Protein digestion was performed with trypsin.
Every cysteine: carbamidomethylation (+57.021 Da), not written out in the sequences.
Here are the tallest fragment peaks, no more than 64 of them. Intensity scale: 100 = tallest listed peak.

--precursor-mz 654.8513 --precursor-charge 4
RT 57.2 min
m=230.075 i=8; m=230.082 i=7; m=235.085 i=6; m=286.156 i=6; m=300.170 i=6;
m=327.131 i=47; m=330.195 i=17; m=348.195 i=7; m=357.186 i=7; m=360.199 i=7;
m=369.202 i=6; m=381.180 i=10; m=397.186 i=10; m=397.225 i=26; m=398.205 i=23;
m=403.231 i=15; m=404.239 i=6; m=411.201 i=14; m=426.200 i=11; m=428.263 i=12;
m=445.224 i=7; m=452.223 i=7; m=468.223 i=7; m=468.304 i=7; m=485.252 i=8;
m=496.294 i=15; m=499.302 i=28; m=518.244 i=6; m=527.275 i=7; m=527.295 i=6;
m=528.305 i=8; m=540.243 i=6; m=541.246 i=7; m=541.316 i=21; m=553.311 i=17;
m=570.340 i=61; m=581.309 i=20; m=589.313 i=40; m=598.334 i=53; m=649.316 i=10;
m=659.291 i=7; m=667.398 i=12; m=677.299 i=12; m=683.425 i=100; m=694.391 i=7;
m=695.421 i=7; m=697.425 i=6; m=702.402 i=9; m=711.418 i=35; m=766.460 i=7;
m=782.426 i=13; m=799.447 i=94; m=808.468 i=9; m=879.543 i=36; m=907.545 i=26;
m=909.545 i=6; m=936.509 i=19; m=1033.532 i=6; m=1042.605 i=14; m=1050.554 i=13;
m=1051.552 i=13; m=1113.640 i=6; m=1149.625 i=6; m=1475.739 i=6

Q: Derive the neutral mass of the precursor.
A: Take the m/z, subtract 1.00728, multiply what remains by 4, and you get 2615.376 Da.

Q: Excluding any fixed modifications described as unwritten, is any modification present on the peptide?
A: Modifications to report: none.

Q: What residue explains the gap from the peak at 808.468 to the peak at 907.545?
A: A gap of 99.077 fits valine (V), residue mass 99.068.

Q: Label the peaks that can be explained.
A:
mz,ion
403.231,y(3)+ +VER
589.313,y(4)+ +W
702.402,y(5)+ +L
799.447,y(6)+ +P
936.509,y(7)+ +H
1050.554,y(8)+ +N
1149.625,y(9)+ +V
1475.739,y(12)+ +PDN
541.316,b(5)+
598.334,b(6)+ +G
711.418,b(7)+ +I
808.468,b(8)+ +P
907.545,b(9)+ +V
286.156,y(2)-H2O+
782.426,y(6)-NH3+
1033.532,y(8)-NH3+
581.309,b(6)-NH3+
694.391,b(7)-NH3+
527.295,b(10)-NH3++
570.340,a(6)+
683.425,a(7)+
879.543,a(9)+
327.131,int(PDN)
397.225,int(PLW)
426.200,int(PDNV)
496.294,int(PLWV)
540.243,int(PDNVN)
1051.552,y(8)+ iso1

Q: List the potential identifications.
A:
1. LAAERGIPVYAPDNVNHPLWVER (0.99)

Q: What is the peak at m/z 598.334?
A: Peak m/z 598.334 -> b(6)+: the first 6 residues (LAAERG), charge 1+.

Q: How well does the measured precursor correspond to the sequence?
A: The calculated m/z comes out at 654.8475, for an error of +5.8 ppm.

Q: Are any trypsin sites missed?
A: The count is 1, after R5.

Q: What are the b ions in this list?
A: b5, b6, b7, b8 and b9.